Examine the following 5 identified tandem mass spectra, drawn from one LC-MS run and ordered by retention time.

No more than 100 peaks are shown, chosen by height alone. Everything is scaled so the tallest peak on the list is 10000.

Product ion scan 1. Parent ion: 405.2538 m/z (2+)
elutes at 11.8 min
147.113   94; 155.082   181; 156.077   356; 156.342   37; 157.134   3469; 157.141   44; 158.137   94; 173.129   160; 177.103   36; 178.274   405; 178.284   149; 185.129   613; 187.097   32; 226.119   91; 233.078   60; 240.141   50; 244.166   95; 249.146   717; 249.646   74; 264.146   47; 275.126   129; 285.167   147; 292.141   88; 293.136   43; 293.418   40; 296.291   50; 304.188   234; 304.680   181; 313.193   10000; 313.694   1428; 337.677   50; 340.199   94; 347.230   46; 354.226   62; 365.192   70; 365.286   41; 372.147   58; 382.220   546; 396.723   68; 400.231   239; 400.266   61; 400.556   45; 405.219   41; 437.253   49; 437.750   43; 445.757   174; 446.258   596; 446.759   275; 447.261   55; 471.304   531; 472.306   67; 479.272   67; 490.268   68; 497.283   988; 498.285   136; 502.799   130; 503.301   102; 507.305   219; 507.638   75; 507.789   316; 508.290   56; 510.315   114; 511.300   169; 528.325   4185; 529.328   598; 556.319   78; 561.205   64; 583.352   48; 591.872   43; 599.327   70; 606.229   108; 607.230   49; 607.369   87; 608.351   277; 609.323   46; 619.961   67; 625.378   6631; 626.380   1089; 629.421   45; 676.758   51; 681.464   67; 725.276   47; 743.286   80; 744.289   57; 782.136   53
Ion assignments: y1 +K at 147.113 | y2 +P at 244.166 | y3 +R at 400.266 | y4 +A at 471.304 | y5 +G at 528.325 | y6 +P at 625.378 | y6^2 at 313.193 | b2 +AI at 185.129 | y5-NH3 at 511.300 | y6-NH3 at 608.351 | y6-NH3^2 at 304.680 | a2 at 157.134 | int(PG) at 155.082 | int(PGA) at 226.119 | int(GAR) at 285.167 | int(PGAR) at 382.220 | int(PGARP) at 479.272 | a2 13C at 158.137 | y6^2 13C at 313.694 | y4 13C at 472.306 | y5 13C at 529.328 | y6 13C at 626.380
Ranking: {"AIPGARPK": "90%"}
PTMs: none
Elemental formula: C36H64N12O9
Monoisotopic mass: 808.4919 Da
Species: Homo sapiens
Observed mass: 808.493 Da

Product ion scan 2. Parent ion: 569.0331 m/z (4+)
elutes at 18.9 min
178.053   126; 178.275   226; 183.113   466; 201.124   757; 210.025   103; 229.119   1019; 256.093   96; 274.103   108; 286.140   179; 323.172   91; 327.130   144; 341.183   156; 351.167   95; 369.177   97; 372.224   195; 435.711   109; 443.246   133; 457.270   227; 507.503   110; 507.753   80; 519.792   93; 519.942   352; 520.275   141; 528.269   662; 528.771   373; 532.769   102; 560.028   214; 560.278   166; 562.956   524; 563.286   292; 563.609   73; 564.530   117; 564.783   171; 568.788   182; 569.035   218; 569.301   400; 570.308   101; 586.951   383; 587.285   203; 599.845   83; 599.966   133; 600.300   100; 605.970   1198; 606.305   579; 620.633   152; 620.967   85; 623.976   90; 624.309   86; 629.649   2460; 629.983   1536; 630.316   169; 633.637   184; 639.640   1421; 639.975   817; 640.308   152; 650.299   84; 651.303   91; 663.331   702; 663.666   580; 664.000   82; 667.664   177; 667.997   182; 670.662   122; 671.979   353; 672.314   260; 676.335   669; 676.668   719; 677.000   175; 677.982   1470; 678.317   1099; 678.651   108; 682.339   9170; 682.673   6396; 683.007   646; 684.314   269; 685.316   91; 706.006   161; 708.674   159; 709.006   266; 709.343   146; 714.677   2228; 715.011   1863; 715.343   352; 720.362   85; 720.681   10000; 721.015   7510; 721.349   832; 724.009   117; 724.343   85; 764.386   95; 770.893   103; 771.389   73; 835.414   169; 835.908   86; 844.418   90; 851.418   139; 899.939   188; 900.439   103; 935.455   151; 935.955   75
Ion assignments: y8^2 at 457.270 | y10^2 +RE at 599.845 | y11^3 +E at 443.246 | y13^3 +TE at 519.942 | y14^3 +E at 562.956 | y15^3 +E at 605.970 | y16^3 +A at 629.649 | y17^3 +T at 663.331 | y18^3 +G at 682.339 | y19^3 +D at 720.681 | b2 +ID at 229.119 | b3 +G at 286.140 | y13-NH3^2 at 770.893 | y14-NH3^2 at 835.414 | y15-NH3^2 at 899.939 | y16-NH3^2 at 935.455 | b4-H2O at 369.177 | a2 at 201.124 | p-H2O^4 at 564.530 | p^4 at 569.035 | int(DGT-H2O) at 256.093 | int(DGT) at 274.103 | y13^3 13C at 520.275 | y14^3 13C at 563.286 | p-H2O^4 13C at 564.783 | y15^3 13C at 606.305 | y16^3 13C at 629.983 | y16^3 13C2 at 630.316 | y17^3 13C at 663.666 | y17^3 13C2 at 664.000 | y18^3 13C at 682.673 | y18^3 13C2 at 683.007 | y19^3 13C at 721.015 | y19^3 13C2 at 721.349 | y13-NH3^2 13C at 771.389 | y14-NH3^2 13C at 835.908 | y15-NH3^2 13C at 900.439 | y16-NH3^2 13C at 935.955
Ranking: {"IDGTAEETEEREQATPRGRK": "90%"}
PTMs: none
Elemental formula: C91H153N31O37
Monoisotopic mass: 2272.1044 Da
Species: Homo sapiens
Observed mass: 2272.103 Da

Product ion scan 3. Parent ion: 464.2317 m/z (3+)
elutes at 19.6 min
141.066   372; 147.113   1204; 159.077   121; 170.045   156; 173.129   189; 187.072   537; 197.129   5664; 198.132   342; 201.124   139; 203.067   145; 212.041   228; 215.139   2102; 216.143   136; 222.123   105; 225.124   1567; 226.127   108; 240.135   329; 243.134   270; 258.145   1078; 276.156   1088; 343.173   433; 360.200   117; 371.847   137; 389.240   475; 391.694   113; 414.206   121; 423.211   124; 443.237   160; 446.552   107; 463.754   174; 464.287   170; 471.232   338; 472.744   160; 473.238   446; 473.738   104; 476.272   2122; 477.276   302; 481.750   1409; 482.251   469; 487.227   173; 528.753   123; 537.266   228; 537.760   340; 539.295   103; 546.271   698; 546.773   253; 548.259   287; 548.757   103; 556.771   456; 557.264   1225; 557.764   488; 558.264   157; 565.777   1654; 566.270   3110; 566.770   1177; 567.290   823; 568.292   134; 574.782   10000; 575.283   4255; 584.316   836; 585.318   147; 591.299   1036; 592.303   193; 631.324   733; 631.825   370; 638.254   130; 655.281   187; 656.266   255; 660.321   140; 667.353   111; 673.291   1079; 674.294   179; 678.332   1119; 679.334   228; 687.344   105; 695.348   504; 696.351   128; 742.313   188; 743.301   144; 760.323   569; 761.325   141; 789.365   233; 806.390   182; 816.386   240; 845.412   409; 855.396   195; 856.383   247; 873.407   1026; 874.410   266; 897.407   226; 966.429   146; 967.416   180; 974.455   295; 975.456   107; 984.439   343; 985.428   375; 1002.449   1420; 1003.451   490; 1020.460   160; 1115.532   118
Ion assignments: y1 +K at 147.113 | y2 +E at 276.156 | y3 +L at 389.240 | y4 +S at 476.272 | y5 +D at 591.299 | y6 +S at 678.332 | y7 +Q at 806.390 | y8^2 +R at 481.750 | y9^2 +E at 546.271 | y10^2 +G at 574.782 | y11^2 +L at 631.324 | b2 +EL at 243.134 | b9 at 1002.449 | b10 +L at 1115.532 | y2-H2O at 258.145 | y6-H2O at 660.321 | y7-NH3 at 789.365 | y8-H2O^2 at 472.744 | y8-NH3^2 at 473.238 | y9-H2O^2 at 537.266 | y9-NH3^2 at 537.760 | y10-H2O^2 at 565.777 | y10-NH3^2 at 566.270 | b2-H2O at 225.124 | b5-H2O at 567.290 | b6-H2O at 695.348 | b7-H2O^2 at 391.694 | b8-H2O at 897.407 | b9-H2O at 984.439 | b9-NH3 at 985.428 | a2 at 215.139 | a9 at 974.455 | int(GE-CO) at 159.077 | int(SL-CO) at 173.129 | int(GE) at 187.072 | int(SL) at 201.124 | int(SD) at 203.067 | int(GER) at 343.173 | int(GERQ) at 471.232 | int(RQSD) at 487.227 | a2 13C at 216.143 | b2-H2O 13C at 226.127 | y8-NH3^2 13C at 473.738 | y4 13C at 477.276 | y8^2 13C at 482.251 | y9^2 13C at 546.773 | y10-NH3^2 13C at 566.770 | b5-H2O 13C at 568.292 | y10^2 13C at 575.283 | y5 13C at 592.303 | y11^2 13C at 631.825 | y6 13C at 679.334 | b6-H2O 13C at 696.351 | a9 13C at 975.456 | b9 13C at 1003.451
Ranking: {"ELGERQSDSLEK": "99%"}
PTMs: none
Elemental formula: C56H95N17O24
Monoisotopic mass: 1389.6736 Da
Species: Homo sapiens
Observed mass: 1389.673 Da

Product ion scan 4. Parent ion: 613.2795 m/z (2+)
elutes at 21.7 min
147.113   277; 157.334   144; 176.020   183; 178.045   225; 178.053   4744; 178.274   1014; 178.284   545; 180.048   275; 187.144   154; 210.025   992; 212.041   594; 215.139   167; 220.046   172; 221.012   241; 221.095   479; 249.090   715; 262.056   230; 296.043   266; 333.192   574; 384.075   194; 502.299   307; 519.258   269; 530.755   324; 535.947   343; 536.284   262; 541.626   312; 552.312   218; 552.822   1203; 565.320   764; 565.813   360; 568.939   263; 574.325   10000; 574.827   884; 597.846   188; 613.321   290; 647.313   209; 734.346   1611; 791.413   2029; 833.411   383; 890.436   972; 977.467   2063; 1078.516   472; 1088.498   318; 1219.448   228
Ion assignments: y1 +K at 147.113 | y2 +W at 333.192 | y4 +GE at 519.258 | y5 +Q at 647.313 | y6 +S at 734.346 | y7 +V at 833.411 | y8 +G at 890.436 | y9 +S at 977.467 | y10 +T at 1078.516 | b2 +M[Oxidation]T at 249.090 | y10-H2O^2 at 530.755 | a2 at 221.095
Ranking: {"M[Oxidation]TSGVSQGEWK": "99%"}
PTMs: oxidation on M1
Elemental formula: C51H80N14O19S
Monoisotopic mass: 1224.5445 Da
Observed mass: 1224.544 Da

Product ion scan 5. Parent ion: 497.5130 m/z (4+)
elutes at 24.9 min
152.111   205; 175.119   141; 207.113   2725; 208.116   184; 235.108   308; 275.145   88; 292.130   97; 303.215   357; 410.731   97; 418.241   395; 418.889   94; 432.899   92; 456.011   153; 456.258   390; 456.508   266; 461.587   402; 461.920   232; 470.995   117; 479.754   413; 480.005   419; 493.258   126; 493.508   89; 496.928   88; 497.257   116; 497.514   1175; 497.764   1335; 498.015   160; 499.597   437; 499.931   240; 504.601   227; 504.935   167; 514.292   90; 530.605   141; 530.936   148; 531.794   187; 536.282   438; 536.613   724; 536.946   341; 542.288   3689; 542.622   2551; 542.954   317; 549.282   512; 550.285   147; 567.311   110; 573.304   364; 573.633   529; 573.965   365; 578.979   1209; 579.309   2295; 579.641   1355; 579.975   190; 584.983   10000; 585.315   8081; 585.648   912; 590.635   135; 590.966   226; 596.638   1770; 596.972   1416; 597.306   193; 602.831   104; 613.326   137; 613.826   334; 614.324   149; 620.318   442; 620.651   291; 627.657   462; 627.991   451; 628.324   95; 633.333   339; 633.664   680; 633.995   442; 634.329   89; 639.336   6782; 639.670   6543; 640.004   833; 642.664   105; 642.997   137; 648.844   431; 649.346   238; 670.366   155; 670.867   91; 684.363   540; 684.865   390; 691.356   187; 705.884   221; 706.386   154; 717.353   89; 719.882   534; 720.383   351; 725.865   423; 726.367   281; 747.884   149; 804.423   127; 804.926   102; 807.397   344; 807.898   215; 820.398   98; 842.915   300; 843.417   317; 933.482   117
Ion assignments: y2 +RK at 303.215 | y2^2 at 152.111 | y3 +D at 418.241 | y4 +M at 549.282 | y4^2 at 275.145 | y5 +A at 620.318 | y6 +A at 691.356 | y7 +E at 820.398 | y8 +I at 933.482 | y10^2 +HR at 613.826 | y11^3 +R at 461.587 | y12^3 +E at 504.601 | y14^3 +QL at 584.983 | y15^3 +Y at 639.336 | y15^4 at 479.754 | b2 +AY at 235.108 | b10^2 at 648.844 | b10^3 at 432.899 | b11^2 +A at 684.363 | b12^2 +A at 719.882 | b14^2 +MD at 842.915 | y12-NH3^2 at 747.884 | y13-NH3^2 at 804.423 | a2 at 207.113 | p-NH3^4 at 493.258 | p^4 at 497.514 | int(YQ) at 292.130 | int(ERHR) at 579.309 | a2 13C at 208.116 | y11^3 13C at 461.920 | y15^4 13C at 480.005 | p-NH3^4 13C at 493.508 | p^4 13C at 497.764 | p^4 13C2 at 498.015 | y12^3 13C at 504.935 | y4 13C at 550.285 | y14^3 13C at 585.315 | y14^3 13C2 at 585.648 | y10^2 13C at 614.324 | y15^3 13C at 639.670 | y15^3 13C2 at 640.004 | b10^2 13C at 649.346 | b11^2 13C at 684.865 | b12^2 13C at 720.383 | y13-NH3^2 13C at 804.926 | b14^2 13C at 843.417
Ranking: {"AYQLERHRIEAAMDRK": "99%"}
PTMs: none
Elemental formula: C84H139N29O25S
Monoisotopic mass: 1986.0218 Da
Species: Homo sapiens
Observed mass: 1986.023 Da

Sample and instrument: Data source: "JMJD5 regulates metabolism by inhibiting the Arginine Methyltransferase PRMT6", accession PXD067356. Species listed for the study: Homo sapiens and Mus musculus. The proteins underwent trypsin digestion. Tandem mass spectra were obtained on Orbitrap Fusion Lumos by means of HCD fragmentation.